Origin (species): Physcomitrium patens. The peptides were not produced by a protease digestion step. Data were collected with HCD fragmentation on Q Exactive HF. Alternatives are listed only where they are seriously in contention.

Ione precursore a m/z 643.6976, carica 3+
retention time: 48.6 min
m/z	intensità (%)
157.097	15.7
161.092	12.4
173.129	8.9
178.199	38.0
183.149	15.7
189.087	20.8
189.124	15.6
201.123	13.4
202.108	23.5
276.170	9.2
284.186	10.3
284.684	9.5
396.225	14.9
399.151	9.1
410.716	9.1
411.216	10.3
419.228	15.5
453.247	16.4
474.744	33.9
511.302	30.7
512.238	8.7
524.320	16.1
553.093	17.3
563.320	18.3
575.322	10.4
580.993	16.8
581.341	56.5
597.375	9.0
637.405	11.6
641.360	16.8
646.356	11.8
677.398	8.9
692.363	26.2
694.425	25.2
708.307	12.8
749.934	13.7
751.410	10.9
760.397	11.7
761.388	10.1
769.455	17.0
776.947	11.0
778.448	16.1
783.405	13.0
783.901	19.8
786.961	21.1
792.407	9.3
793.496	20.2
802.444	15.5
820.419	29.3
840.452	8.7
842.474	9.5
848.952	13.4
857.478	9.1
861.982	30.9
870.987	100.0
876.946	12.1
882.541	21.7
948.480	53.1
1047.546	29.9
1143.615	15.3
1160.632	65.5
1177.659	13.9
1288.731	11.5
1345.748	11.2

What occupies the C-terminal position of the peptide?
Alanine, symbol A.

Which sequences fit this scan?
STFKVEQQVLKPIGQGVA 99%

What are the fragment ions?
mz,ion
189.124,y2
641.360,y7
769.455,y8
882.541,y9
189.087,b2
563.320,b5
692.363,b6
820.419,b7
410.716,b7^2
948.480,b8
474.744,b8^2
1047.546,b9
1160.632,b10
1288.731,b11
749.934,b13^2
778.448,b14^2
842.474,b15^2
870.987,b16^2
1143.615,b10-NH3
861.982,b16-H2O^2
161.092,a2
157.097,GV internal
276.170,FK internal
396.225,PIGQ internal
453.247,PIGQG internal